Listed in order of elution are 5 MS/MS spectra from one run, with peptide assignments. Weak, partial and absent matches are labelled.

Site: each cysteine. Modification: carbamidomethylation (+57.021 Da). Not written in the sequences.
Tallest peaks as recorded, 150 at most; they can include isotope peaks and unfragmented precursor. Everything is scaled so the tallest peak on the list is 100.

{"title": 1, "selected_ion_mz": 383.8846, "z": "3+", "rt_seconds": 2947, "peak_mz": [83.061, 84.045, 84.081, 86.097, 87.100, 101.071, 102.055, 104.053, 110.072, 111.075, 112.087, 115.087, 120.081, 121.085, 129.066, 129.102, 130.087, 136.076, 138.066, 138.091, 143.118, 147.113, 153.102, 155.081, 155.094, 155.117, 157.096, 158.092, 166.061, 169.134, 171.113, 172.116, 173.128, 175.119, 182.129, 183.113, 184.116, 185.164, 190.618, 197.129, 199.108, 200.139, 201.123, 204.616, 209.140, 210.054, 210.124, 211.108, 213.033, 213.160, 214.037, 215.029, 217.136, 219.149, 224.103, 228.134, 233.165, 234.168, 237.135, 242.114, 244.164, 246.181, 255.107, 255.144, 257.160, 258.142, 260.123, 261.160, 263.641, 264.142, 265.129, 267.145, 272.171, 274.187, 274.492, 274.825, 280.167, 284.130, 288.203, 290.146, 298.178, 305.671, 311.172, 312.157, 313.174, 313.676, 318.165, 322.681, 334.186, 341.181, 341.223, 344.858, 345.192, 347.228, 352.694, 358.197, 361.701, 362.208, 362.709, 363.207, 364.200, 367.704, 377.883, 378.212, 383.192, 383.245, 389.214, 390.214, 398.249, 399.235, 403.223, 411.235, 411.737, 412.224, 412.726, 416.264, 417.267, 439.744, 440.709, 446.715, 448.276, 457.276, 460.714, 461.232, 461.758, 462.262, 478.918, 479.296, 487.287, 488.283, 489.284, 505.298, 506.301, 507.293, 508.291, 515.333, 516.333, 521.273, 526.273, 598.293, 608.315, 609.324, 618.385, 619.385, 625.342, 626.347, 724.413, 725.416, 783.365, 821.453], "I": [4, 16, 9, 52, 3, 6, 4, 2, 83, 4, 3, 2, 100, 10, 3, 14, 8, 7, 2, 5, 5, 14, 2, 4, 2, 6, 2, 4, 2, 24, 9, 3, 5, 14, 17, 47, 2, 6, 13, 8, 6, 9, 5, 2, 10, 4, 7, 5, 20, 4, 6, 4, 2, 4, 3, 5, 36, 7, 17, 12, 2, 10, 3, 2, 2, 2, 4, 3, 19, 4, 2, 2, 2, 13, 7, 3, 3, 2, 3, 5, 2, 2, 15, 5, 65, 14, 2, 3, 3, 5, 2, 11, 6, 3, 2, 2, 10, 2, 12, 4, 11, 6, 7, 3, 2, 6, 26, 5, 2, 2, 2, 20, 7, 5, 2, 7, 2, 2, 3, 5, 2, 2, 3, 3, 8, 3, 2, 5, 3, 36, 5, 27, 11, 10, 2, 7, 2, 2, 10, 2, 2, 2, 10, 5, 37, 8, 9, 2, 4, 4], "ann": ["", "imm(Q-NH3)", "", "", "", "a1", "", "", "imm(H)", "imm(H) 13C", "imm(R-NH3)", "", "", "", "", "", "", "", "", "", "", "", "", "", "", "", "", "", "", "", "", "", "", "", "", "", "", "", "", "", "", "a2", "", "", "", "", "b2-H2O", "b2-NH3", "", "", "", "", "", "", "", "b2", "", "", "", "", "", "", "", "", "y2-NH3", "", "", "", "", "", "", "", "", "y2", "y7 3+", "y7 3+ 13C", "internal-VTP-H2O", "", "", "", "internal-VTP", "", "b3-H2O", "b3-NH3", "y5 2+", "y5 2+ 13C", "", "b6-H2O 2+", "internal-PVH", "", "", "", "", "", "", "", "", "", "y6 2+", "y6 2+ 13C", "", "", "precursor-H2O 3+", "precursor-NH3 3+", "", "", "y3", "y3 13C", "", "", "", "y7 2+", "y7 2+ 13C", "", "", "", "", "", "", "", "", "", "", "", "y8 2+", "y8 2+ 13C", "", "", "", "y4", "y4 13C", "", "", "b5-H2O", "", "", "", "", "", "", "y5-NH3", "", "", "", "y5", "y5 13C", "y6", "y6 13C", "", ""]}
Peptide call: QVTPVHVDRV
Confidence: very high
Other possibilities: none

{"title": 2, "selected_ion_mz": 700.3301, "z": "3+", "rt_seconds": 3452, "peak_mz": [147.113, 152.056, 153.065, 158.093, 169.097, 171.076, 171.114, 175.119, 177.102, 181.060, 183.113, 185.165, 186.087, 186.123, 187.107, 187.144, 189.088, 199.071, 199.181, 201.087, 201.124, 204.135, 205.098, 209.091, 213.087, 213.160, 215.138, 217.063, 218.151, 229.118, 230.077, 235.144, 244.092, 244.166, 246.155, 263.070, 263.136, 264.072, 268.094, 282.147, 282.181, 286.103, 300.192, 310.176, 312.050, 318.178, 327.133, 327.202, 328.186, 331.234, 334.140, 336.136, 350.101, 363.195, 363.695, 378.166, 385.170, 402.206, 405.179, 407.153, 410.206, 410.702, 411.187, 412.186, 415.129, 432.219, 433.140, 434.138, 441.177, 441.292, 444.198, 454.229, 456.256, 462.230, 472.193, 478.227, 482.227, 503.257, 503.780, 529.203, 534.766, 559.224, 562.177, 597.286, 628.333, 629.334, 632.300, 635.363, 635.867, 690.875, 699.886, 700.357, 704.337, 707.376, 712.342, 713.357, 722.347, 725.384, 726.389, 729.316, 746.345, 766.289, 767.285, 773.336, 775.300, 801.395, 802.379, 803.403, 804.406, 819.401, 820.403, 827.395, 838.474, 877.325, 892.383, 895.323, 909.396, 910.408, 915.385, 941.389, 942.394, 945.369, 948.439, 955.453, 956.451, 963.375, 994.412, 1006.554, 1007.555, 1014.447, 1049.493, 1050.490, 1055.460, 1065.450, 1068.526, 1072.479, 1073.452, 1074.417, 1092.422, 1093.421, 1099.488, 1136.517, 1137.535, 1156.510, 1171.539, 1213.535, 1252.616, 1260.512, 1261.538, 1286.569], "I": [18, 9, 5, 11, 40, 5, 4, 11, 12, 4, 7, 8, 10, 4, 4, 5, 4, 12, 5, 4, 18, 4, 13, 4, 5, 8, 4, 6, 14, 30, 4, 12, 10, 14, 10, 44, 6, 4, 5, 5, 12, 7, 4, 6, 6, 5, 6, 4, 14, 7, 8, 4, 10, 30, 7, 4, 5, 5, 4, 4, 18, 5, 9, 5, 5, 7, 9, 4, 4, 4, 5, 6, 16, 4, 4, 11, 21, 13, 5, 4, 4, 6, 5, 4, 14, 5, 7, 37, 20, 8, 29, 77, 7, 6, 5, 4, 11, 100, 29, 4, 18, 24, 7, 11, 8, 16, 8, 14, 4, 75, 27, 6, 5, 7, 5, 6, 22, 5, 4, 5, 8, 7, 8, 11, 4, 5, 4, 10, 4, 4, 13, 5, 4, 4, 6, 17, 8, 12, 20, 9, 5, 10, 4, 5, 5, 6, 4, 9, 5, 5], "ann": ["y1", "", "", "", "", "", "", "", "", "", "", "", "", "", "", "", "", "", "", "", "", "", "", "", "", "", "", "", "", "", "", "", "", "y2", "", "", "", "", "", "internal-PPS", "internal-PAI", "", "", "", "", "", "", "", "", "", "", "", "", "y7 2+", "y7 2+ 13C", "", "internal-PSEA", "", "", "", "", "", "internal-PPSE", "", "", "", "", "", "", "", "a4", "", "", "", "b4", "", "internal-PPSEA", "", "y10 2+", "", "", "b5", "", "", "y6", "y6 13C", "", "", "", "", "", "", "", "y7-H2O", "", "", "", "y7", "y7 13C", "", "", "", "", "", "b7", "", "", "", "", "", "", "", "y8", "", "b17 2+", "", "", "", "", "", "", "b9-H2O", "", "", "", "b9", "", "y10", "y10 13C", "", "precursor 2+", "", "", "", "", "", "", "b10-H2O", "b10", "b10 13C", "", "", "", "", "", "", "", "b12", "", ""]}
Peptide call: GYNHSTDSTEPAIPPSEAPK with an M+1 precursor
Confidence: very high
Other possibilities: none

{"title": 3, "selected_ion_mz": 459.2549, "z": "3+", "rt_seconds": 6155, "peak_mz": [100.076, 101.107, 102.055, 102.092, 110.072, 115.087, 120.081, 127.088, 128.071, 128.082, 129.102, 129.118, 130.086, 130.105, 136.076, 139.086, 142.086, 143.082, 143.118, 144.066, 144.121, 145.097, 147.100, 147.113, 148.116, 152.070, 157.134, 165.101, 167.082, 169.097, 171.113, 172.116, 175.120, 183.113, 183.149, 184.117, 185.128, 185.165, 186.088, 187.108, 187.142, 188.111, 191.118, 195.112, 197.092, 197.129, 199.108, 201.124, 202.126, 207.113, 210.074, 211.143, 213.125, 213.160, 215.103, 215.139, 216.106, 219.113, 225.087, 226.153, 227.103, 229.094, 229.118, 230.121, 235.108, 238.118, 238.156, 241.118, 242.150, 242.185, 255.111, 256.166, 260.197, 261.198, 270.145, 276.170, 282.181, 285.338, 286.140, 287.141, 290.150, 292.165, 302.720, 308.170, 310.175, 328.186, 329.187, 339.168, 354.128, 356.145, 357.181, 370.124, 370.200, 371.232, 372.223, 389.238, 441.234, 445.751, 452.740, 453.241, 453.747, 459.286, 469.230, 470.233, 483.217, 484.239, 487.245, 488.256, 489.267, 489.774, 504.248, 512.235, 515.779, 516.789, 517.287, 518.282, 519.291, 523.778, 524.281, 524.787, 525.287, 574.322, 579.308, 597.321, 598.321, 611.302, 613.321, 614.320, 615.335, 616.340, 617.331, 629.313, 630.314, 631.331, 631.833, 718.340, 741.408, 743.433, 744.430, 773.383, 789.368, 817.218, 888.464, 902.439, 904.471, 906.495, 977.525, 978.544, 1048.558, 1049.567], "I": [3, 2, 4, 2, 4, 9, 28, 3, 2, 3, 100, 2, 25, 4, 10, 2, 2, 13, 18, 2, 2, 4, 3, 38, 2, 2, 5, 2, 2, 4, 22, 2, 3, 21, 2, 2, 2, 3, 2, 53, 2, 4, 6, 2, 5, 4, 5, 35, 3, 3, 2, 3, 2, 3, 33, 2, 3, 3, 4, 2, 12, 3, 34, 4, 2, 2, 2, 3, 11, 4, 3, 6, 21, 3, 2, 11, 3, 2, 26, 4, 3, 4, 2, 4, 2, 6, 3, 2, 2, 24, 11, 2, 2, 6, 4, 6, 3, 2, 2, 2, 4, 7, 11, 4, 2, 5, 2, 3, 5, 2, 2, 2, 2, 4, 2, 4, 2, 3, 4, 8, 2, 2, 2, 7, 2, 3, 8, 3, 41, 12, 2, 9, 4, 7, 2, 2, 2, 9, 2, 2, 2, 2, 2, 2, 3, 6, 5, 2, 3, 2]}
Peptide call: unknown

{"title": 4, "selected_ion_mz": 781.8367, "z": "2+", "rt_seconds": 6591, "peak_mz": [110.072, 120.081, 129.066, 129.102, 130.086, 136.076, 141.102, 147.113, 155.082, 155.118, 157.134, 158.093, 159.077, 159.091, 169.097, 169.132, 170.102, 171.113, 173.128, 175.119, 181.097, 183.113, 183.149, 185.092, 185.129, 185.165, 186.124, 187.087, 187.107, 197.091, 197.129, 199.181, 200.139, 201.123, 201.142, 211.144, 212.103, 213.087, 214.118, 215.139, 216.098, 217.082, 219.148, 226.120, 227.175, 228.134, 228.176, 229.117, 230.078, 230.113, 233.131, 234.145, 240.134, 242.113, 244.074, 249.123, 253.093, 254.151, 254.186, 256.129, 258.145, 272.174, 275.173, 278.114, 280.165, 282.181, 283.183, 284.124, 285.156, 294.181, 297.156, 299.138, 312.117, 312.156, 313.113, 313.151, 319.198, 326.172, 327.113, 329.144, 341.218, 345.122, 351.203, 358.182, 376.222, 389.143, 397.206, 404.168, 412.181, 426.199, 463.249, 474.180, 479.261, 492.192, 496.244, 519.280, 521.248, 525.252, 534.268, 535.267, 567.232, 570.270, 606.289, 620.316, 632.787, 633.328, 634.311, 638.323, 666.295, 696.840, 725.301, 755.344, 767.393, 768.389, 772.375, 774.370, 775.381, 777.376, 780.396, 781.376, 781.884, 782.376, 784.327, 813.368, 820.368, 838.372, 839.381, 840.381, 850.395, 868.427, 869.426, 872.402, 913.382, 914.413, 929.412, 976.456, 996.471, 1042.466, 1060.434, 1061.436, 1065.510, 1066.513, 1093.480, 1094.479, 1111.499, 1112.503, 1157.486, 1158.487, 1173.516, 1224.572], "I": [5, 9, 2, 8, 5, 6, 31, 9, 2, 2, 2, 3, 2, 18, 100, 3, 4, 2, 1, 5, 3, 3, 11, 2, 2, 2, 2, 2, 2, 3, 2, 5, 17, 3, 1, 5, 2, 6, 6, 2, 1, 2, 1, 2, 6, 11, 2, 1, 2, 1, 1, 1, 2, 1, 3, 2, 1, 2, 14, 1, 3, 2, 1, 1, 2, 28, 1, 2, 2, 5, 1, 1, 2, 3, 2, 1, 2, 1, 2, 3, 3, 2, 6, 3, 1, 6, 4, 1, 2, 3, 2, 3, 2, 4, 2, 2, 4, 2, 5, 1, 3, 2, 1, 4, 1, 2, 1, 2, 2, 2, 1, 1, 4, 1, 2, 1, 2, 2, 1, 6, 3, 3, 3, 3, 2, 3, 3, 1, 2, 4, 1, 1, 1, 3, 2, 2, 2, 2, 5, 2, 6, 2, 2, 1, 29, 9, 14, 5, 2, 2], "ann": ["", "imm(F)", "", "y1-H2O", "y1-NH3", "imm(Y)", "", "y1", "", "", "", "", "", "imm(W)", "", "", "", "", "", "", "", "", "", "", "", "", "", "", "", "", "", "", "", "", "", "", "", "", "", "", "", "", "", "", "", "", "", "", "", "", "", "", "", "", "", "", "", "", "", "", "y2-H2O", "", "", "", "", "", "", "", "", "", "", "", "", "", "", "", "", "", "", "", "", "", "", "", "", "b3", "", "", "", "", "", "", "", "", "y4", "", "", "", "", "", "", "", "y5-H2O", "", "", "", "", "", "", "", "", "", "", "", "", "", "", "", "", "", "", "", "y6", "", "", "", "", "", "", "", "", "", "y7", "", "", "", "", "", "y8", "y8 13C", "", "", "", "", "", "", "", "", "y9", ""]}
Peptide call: SDWIFECQGYEK with an M+1 precursor
Confidence: low
Other possibilities: none

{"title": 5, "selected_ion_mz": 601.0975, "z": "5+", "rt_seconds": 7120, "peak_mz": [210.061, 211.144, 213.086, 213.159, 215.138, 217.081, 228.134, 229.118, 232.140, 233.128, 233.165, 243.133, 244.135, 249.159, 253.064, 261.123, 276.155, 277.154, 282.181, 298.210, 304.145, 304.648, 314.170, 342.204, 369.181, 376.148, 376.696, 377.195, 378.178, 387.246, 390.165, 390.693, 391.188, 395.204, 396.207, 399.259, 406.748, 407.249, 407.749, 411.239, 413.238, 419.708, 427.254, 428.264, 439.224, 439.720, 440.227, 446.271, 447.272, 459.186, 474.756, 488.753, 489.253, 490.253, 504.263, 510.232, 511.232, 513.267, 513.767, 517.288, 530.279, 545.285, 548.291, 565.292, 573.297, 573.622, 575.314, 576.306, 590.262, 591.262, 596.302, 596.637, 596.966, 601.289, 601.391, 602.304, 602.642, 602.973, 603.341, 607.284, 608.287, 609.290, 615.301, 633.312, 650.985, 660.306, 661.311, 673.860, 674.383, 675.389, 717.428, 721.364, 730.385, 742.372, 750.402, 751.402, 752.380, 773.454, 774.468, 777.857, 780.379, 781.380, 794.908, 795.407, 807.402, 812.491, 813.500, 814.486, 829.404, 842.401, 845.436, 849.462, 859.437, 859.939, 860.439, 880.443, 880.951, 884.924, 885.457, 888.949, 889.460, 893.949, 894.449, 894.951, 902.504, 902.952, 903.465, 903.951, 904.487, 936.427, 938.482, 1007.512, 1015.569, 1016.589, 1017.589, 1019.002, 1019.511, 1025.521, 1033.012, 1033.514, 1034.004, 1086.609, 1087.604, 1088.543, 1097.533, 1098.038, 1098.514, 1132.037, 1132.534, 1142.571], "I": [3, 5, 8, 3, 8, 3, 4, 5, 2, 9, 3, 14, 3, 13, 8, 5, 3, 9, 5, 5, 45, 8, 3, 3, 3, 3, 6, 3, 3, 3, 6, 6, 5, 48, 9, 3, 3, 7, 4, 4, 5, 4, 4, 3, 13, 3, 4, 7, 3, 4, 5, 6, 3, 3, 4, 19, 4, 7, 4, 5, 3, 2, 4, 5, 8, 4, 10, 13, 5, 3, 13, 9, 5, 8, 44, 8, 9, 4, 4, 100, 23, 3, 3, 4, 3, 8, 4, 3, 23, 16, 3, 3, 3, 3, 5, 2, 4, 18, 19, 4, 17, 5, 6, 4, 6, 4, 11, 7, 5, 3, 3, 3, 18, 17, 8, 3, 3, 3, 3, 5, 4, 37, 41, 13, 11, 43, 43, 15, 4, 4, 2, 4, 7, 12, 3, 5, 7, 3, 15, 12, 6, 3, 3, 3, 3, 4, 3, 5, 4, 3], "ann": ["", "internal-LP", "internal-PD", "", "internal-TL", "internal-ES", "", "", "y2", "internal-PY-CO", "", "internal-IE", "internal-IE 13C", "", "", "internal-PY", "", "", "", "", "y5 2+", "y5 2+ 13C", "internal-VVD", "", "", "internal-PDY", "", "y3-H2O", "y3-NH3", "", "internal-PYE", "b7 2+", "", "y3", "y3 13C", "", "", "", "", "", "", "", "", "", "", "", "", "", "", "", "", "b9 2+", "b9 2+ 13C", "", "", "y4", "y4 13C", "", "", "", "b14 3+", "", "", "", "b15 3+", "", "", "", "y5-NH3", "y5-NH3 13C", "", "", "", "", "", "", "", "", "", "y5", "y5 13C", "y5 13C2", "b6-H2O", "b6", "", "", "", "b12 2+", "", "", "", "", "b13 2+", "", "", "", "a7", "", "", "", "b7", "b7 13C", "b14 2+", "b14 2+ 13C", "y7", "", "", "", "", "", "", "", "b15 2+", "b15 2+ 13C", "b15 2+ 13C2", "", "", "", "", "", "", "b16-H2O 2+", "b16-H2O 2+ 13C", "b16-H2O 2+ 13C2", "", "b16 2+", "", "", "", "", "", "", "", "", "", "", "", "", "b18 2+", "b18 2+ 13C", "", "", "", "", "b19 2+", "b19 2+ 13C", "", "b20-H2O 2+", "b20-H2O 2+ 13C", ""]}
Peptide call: STLHHGFPVVDRIEESPYESLPDYGR with an M+1 precursor
Confidence: very high
Other possibilities: none

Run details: Organisms in this study: Caenorhabditis elegans and Homo sapiens. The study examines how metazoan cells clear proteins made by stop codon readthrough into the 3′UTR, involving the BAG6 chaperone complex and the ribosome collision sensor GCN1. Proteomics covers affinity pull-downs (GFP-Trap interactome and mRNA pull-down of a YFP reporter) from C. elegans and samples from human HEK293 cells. Digestion was done with trypsin. The fragmentation method was HCD, and the measurements were made on Q Exactive HF.